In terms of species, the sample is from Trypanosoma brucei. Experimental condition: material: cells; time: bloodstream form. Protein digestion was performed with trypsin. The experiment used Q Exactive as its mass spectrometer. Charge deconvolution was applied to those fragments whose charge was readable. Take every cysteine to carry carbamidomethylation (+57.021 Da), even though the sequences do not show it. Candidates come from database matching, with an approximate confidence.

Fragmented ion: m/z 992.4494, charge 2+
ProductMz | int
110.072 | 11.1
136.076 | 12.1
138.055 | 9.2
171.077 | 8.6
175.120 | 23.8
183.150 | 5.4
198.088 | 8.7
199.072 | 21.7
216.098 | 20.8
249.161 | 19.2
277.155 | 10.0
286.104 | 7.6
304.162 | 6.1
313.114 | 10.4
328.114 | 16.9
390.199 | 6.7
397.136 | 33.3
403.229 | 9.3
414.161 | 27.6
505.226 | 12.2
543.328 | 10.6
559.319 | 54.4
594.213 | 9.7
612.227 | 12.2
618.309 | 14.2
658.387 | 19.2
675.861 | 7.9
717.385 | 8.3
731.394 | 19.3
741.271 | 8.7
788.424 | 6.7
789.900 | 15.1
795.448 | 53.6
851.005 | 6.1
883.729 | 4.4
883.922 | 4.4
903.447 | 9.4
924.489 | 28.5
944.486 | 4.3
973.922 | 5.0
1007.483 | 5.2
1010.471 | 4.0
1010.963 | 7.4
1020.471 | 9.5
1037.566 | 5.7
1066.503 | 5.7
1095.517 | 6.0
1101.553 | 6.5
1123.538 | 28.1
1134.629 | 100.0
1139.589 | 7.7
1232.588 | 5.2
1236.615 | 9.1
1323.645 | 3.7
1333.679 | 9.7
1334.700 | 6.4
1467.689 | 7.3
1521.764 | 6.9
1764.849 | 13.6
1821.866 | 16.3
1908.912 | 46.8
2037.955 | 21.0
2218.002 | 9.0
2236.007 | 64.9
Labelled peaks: 136.076 (immonium Y), 175.120 (y1), 216.098 (a3), 543.328 (y5), 717.385 (y7), 788.424 (y8), 903.447 (y9), 1066.503 (y10), 1123.538 (y11), 1236.615 (y12), 1323.645 (y13), 1467.689 (y15)
Candidates: {"AGDDGTGSSLGYDASSPASLR": "90%"}
Molecular formula: C80H126N24O35
Theoretical neutral mass: 1982.8817 Da
Matched intensity: 15%
Measured neutral mass: 1982.884 Da
Termini: one end was not made by the enzyme
Order not fixed by the main ion series: A1-T6, G7-S8, P17-L20